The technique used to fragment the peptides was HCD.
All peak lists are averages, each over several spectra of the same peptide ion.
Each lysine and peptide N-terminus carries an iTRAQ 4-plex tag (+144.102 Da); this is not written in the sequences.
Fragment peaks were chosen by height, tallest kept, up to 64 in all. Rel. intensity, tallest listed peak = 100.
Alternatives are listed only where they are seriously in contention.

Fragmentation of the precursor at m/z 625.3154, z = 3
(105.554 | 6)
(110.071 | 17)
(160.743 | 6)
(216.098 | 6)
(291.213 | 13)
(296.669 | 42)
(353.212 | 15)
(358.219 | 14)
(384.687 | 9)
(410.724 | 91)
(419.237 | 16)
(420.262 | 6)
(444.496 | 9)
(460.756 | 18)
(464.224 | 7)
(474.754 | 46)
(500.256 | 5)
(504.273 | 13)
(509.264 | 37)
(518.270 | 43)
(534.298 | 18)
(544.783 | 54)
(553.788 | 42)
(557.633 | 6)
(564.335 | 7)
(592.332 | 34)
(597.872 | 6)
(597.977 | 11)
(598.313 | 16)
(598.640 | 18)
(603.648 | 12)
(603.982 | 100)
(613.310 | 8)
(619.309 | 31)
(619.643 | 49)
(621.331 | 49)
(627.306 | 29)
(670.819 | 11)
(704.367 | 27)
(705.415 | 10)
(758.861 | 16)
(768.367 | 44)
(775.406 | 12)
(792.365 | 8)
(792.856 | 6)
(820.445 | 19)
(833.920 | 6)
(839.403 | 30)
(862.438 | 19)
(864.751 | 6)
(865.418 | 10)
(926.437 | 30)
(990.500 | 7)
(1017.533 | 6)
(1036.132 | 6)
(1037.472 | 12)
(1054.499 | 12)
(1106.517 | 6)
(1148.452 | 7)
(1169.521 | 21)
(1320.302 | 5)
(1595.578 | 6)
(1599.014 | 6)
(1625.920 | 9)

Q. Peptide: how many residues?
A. 14 residues in total.

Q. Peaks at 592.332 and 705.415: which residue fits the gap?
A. The separation is 113.083, consistent with leucine or isoleucine (L/I) at residue mass 113.084.

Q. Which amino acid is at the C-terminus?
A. K, that is, lysine.

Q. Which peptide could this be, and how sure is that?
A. NVPHLDQSAM[Oxidation]SNEK
Probability correct: 99%

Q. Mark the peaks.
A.
  603.982 precursor-CH4SO+++
  410.724 b6++
  544.783 b9-H2O++
  619.643 precursor-NH3+++
  621.331 y4+
  474.754 b7++
  768.367 y5+
  518.270 b8++
  296.669 b4++
  553.788 b9++
  509.264 b8-H2O++
  592.332 b4+
  619.309 precursor-H2O+++
  926.437 y7+
  839.403 y6+
  627.306 b10++
  704.367 y5-CH4SO+
  1169.521 y9+
  862.438 y7-CH4SO+
  820.445 b6+
  534.298 y3+
  110.071 imm. H
  758.861 y12++
  353.212 b5++
  358.219 b2+
  291.213 y1+
  1054.499 y8+
  775.406 y6-CH4SO+
  1037.472 y8-NH3+
  670.819 b11++
  705.415 b5+
  384.687 y5++
  792.365 b13++
  990.500 y8-CH4SO+
  564.335 a4+
  216.098 QS internal
  792.856 b13++ isotope

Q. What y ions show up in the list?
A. y1, y3, y4, y5, y6, y7, y8, y9 and y12.